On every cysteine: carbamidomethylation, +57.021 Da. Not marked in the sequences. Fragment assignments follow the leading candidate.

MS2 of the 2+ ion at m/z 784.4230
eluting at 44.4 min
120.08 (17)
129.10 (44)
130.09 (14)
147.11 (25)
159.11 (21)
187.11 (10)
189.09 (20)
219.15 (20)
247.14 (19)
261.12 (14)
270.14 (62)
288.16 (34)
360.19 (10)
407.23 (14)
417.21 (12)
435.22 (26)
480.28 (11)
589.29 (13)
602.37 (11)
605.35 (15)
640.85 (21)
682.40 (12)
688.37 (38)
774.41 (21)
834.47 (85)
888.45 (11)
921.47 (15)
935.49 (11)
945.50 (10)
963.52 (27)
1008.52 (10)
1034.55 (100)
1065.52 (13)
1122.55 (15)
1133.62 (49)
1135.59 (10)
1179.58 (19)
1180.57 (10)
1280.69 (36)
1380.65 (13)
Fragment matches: 147.11 y1+; 480.28 y4+; 834.47 y7+; 963.52 y8+; 1034.55 y9+; 1133.62 y10+; 1280.69 y11+; 640.85 y11++; 189.09 b2+; 288.16 b3+; 435.22 b4+; 129.10 y1-H2O+; 130.09 y1-NH3+; 945.50 y8-H2O+; 270.14 b3-H2O+; 417.21 b4-H2O+; 407.23 a4+; 219.15 int. VF-CO; 247.14 int. VF; 688.37 int. PKESFV; 120.08 imm F
Top hit: TSVFVAEPKESFVK - high, 99%
PTMs: none
Precursor error: +1.3 ppm
Cleavages seen: 8 of 13
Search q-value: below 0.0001
Precursor neutral mass: 1566.831 Da
Stretches of unproven order: T1-S2, P8-E10, S11-V13
Likely also present: SVGGSGGGSFGDNLVTR [z=2] - 187.11 b2+; 602.37 y5+; 774.41 y7+; 921.47 y8+; 1008.52 y9+; 1122.55 y11+; 1179.58 y12+; 1380.65 y15+

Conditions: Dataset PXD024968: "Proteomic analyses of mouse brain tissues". The sample under study is from Mus musculus. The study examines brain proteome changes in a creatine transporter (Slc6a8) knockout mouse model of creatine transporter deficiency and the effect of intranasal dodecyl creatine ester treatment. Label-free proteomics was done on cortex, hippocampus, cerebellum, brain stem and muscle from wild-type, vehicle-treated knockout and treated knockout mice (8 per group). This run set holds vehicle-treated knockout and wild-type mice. Enzymatic digestion was performed using trypsin. Run on Q Exactive HF, fragmented with HCD.